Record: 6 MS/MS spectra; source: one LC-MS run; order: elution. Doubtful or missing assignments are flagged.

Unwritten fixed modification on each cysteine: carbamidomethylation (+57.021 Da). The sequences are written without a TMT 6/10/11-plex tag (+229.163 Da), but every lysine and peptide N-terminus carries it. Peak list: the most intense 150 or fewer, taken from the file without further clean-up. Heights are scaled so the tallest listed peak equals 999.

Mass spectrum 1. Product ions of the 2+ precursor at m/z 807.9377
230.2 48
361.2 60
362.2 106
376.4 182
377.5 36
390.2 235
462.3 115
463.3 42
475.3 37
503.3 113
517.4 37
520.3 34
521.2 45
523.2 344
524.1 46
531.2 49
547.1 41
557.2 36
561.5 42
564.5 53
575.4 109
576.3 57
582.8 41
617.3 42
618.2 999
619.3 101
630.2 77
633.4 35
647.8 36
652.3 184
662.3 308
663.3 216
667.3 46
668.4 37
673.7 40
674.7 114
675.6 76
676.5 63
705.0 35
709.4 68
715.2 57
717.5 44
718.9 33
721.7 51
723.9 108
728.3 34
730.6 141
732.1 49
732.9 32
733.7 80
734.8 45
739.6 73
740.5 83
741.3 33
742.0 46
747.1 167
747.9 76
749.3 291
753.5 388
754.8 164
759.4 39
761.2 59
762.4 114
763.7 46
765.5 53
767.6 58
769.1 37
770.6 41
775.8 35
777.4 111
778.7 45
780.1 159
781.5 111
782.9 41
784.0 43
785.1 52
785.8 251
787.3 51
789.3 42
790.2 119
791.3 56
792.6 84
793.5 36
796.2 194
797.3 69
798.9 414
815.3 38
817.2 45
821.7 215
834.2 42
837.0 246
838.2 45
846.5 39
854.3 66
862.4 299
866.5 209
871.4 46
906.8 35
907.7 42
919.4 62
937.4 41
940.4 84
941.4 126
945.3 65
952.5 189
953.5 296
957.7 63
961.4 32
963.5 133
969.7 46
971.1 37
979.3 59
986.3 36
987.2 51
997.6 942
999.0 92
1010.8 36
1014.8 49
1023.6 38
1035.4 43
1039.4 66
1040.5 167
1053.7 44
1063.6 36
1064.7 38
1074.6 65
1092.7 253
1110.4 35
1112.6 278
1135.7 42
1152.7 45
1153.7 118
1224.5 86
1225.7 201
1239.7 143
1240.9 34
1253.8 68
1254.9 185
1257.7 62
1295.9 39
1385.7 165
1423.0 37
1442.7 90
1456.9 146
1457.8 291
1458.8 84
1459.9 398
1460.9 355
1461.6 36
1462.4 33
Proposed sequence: CLDMLTEFK 0.99
Modifications: only the fixed ones
Mass error: +2.8 ppm
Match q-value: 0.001
Species: Paratrimastix pyriformis
Order not fixed by the main ion series: none
What each peak is:
376.4: y1 +K
523.2: y2 +F
652.3: y3 +E
753.5: y4 +T
866.5: y5 +L
997.6: y6 +M
1112.6: y7 +D
1225.7: y8 +L
390.2: b1 +C
503.3: b2 +L
618.2: b3 +D
749.3: b4 +M
862.4: b5 +L
963.5: b6 +T
1092.7: b7 +E
1239.7: b8 +F
1074.6: b7-H2O
362.2: a1
475.3: a2
798.9: precursor-H2O²⁺
377.5: y1+i
524.1: y2+i
619.3: b3+i
1240.9: b8+i

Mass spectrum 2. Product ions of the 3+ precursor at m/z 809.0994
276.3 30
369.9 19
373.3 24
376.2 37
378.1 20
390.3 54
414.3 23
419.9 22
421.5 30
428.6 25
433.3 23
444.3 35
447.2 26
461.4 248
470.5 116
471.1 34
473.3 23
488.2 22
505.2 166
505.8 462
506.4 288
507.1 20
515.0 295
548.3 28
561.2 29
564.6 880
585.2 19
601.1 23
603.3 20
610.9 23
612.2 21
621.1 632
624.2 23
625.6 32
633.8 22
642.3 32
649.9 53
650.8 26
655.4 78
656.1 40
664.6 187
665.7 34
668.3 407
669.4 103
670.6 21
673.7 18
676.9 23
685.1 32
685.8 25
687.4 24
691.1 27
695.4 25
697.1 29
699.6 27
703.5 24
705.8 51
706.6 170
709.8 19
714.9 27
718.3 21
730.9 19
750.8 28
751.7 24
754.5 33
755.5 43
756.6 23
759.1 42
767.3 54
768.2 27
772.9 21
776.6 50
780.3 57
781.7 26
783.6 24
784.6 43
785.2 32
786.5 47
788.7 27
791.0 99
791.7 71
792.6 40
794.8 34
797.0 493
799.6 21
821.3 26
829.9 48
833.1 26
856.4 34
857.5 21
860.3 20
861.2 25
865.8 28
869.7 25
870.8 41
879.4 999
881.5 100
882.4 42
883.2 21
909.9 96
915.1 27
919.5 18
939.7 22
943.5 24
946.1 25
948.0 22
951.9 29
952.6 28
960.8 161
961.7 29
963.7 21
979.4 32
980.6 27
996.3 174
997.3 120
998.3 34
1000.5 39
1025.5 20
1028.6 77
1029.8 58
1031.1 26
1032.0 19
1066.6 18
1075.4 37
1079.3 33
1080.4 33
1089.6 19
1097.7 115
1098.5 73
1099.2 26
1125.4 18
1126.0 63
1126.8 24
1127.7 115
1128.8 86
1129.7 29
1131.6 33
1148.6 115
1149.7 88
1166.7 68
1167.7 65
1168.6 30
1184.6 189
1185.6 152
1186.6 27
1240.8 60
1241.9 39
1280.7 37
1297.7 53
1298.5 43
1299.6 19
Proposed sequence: TLPTITTAVLSTDN[Deamidated]VYDNTR 0.45 / TLPTITTAVLSTDNVYDNTR as its M+1 isotope 0.45
The extra dalton could be deamidation or an isotope peak.
Species: Paratrimastix pyriformis
What each peak is (top candidate):
505.2: y4
668.3: y5 +Y
767.3: y6 +V
444.3: b2 +TL
755.5: b5 +PTI
1028.6: b8 +TTA
515.0: b8²⁺
1127.7: b9 +V
564.6: b9²⁺
1240.8: b10 +L
621.1: b10²⁺
664.6: b11²⁺ +S
879.4: b15²⁺
960.8: b16²⁺ +Y
669.4: y5+i
756.6: b5+i
768.2: y6+i
1128.8: b9+i
1241.9: b10+i

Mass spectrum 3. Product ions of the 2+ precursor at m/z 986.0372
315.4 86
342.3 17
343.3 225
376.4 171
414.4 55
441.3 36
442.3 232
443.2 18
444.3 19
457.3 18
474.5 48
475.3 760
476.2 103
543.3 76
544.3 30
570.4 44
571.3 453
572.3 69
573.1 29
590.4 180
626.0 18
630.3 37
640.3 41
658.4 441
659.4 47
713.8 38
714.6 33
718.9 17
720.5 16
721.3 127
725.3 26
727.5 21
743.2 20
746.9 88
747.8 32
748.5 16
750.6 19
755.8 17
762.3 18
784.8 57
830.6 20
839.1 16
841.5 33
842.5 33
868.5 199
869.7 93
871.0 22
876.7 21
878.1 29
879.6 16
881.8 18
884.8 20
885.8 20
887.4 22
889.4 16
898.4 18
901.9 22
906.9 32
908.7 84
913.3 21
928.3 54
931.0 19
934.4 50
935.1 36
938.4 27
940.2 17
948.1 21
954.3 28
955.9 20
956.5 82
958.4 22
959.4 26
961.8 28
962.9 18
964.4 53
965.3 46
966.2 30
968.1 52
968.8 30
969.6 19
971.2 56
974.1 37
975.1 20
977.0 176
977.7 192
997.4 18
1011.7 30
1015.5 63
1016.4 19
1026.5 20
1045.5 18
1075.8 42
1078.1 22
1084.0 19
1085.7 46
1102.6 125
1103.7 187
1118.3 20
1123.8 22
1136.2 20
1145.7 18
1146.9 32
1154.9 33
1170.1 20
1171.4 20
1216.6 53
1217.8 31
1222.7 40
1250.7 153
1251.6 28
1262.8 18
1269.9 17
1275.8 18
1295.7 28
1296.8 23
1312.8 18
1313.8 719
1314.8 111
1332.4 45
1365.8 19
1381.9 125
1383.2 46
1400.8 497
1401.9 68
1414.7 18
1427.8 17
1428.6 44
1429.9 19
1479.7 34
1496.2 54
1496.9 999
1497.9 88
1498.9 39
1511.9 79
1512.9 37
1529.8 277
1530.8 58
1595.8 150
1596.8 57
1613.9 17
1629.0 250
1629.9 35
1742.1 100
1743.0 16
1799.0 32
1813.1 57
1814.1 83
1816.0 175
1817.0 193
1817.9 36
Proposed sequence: LVQ[Deamidated]SPNSFFMDVK 0.95
Modifications: deamidation on Q3
Mass error: +0.5 ppm
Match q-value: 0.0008
Species: Paratrimastix pyriformis
Order not fixed by the main ion series: none
What each peak is:
376.4: y1 +K
475.3: y2 +V
590.4: y3 +D
721.3: y4 +M
868.5: y5 +F
1015.5: y6 +F
1102.6: y7 +S
1216.6: y8 +N
1313.8: y9 +P
1400.8: y10 +S
1529.8: y11 +Q[Deamidated]
1629.0: y12 +V
343.3: b1 +L
442.3: b2 +V
571.3: b3 +Q[Deamidated]
658.4: b4 +S
956.5: b7 +PNS
1103.7: b8 +F
1250.7: b9 +F
1381.9: b10 +M
1496.9: b11 +D
1595.8: b12 +V
1295.7: y9-H2O
1511.9: y11-H2O
640.3: b4-H2O
1479.7: b11-NH3
315.4: a1
414.4: a2
727.5: a5
1222.7: a9
977.0: precursor-H2O²⁺
443.2: b2+i
476.2: y2+i
572.3: b3+i
659.4: b4+i
1016.4: y6+i
1217.8: y8+i
1251.6: b9+i
1314.8: y9+i
1401.9: y10+i
1497.9: b11+i
1512.9: y11-H2O+i
1530.8: y11+i
1596.8: b12+i
1629.9: y12+i

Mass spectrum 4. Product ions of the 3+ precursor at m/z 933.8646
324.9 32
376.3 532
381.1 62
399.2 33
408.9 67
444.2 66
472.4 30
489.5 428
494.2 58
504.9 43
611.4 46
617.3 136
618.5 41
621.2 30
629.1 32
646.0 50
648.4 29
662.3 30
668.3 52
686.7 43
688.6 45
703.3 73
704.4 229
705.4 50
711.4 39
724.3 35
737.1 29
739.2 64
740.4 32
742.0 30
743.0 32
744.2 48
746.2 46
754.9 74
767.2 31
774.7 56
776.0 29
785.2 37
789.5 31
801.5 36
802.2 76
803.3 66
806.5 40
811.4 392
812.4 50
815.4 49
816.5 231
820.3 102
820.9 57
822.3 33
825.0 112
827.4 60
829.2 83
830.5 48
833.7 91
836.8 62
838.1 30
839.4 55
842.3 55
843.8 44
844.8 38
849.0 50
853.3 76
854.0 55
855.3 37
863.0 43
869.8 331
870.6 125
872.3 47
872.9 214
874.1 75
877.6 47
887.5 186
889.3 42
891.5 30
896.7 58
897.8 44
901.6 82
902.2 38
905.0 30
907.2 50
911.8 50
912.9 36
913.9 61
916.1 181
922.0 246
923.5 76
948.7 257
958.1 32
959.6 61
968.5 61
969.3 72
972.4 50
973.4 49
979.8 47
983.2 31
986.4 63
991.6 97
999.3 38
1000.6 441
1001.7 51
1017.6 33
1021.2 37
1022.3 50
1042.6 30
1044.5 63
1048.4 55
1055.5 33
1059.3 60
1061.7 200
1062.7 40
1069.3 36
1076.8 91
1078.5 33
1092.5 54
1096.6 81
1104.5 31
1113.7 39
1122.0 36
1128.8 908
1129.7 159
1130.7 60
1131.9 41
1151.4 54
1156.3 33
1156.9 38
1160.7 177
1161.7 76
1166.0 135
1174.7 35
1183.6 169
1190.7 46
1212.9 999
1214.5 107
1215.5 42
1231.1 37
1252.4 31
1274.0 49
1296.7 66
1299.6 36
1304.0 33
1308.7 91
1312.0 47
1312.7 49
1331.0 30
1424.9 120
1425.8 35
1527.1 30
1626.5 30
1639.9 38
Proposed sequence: SASDLLALQPAETLVIN[Deamidated]ESQLK 0.98
Modifications: deamidation on N17
Mass error: +1.3 ppm
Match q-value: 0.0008
Species: Paratrimastix pyriformis
Order not fixed by the main ion series: S1-L6, P10-A11, E12-L14
What each peak is:
376.3: y1 +K
489.5: y2 +L
617.3: y3 +Q
704.4: y4 +S
833.7: y5 +E
948.7: y6 +N[Deamidated]
1061.7: y7 +I
1160.7: y8 +V
816.5: b6
887.5: b7 +A
1000.6: b8 +L
1128.8: b9 +Q
1296.7: b11 +PA
1639.9: b14 +ETL
869.8: b15²⁺ +V
1212.9: b21²⁺
811.4: b14-H2O²⁺
618.5: y3+i
705.4: y4+i
1001.7: b8+i
1062.7: y7+i
1129.7: b9+i
1161.7: y8+i

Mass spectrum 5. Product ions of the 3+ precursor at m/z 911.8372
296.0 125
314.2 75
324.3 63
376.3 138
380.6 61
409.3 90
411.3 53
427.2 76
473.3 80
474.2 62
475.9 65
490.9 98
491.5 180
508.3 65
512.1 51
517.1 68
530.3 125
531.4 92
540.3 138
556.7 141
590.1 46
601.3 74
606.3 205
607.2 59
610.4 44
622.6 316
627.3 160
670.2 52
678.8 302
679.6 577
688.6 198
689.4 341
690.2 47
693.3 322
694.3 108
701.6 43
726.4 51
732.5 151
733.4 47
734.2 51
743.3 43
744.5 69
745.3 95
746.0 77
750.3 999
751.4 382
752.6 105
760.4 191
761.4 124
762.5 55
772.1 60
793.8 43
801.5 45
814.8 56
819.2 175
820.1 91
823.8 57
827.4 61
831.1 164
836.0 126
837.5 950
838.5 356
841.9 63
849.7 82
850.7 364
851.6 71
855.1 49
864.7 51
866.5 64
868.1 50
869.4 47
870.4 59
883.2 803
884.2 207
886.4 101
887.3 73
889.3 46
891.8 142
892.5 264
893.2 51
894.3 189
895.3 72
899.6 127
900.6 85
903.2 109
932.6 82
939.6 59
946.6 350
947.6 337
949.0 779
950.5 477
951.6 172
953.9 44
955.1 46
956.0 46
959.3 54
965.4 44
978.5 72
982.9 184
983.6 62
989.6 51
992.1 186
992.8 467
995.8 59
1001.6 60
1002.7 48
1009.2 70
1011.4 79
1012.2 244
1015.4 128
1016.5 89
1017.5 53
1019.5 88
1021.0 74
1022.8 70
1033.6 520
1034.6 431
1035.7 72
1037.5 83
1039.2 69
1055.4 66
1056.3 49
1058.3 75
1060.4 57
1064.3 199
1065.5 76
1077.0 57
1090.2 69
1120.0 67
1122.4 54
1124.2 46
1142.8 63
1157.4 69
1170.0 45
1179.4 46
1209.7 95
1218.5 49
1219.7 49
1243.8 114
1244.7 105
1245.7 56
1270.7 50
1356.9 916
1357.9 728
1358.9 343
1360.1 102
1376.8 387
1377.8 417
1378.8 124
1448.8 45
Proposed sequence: VFNVAWSPLLPDTLISGSDDK as its M+1 isotope 0.98
Modifications: only the fixed ones
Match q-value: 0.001
Species: Paratrimastix pyriformis
Order not fixed by the main ion series: V1-V4, P8-L9, P11-L14
What each peak is:
376.3: y1 +K
606.3: y3 +DD
693.3: y4 +S
750.3: y5 +G
837.5: y6 +S
950.5: y7 +I
1376.8: y11
745.3: y12²⁺ +L
850.7: y14²⁺ +PL
894.3: y15²⁺ +S
689.4: b4
760.4: b5 +A
946.6: b6 +W
1033.6: b7 +S
1243.8: b9 +PL
1356.9: b10 +L
678.8: b10²⁺
949.0: b15²⁺
992.1: b16²⁺ +S
1064.3: b18²⁺ +GS
473.3: y2-H2O
932.6: y7-H2O
883.2: b14-H2O²⁺
732.5: a5 or y5-H2O
607.2: y3+i
690.2: b4+i
694.3: y4+i
751.4: y5+i
838.5: y6+i
951.6: y7+i
1034.6: b7+i
1244.7: b9+i
1357.9: b10+i
1377.8: y11+i

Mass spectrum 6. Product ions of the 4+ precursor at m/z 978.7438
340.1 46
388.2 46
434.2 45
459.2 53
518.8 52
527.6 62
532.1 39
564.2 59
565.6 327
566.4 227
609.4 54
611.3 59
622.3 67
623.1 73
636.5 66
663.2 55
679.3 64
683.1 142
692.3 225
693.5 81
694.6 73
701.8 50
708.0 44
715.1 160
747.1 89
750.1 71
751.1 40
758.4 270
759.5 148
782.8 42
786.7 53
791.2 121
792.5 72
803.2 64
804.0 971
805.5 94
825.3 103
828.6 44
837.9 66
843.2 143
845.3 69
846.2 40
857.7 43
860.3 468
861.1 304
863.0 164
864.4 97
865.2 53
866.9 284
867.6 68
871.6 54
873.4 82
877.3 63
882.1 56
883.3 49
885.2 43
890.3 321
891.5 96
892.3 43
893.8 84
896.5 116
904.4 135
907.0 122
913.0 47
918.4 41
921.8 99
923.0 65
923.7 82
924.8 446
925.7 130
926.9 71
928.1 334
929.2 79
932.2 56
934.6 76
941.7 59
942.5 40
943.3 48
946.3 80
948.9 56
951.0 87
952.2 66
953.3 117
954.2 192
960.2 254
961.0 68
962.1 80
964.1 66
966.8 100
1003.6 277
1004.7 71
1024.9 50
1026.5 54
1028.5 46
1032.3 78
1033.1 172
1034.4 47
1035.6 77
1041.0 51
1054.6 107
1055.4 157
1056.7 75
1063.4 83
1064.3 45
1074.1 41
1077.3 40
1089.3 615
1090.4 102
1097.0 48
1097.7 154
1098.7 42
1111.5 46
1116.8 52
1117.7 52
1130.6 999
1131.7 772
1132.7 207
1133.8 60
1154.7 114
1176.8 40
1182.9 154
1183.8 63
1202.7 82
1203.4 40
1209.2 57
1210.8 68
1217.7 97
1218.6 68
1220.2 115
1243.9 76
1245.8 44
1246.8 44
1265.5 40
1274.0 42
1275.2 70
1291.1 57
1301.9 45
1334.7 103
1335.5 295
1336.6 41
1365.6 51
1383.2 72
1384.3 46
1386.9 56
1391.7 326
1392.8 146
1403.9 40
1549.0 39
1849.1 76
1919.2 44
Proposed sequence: GTAQQPEIYFQLLEASNNEYAALPEIVQEQ[Deamidated]MR as its M+1 isotope 0.65 / GTAQQPEIYFQLLEASNNEYAALPEIVQ[Deamidated]EQMR as its M+1 isotope 0.10
What each peak is (top candidate):
564.2: y4
692.3: y5 +Q
791.2: y6 +V
904.4: y7 +I
1130.6: y9 +PE
565.6: y9²⁺
896.5: y15²⁺
953.3: y16²⁺ +N
1032.3: y18²⁺ +AS
1097.0: y19²⁺ +E
1274.0: y22²⁺ +QLL
388.2: b2 +GT
459.2: b3 +A
715.1: b5 +QQ
1054.6: b8 +PEI
1217.7: b9 +Y
1003.6: b16²⁺
1334.7: b22²⁺
1131.7: y9+i
1218.6: b9+i

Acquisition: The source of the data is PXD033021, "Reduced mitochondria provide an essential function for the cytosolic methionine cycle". The sample originates from Paratrimastix pyriformis. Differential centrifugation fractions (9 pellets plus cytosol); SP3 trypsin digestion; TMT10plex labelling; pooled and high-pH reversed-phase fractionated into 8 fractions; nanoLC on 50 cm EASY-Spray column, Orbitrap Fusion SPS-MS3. Conditions of this sample: material: cells; tmt channels: differential centrifugation subcellular fractions (LOPIT). The proteins underwent trypsin digestion. Mass spectrometer: Orbitrap Fusion. Fragmentation method: CID. The fragment scans are low resolution (about ±0.5 m/z).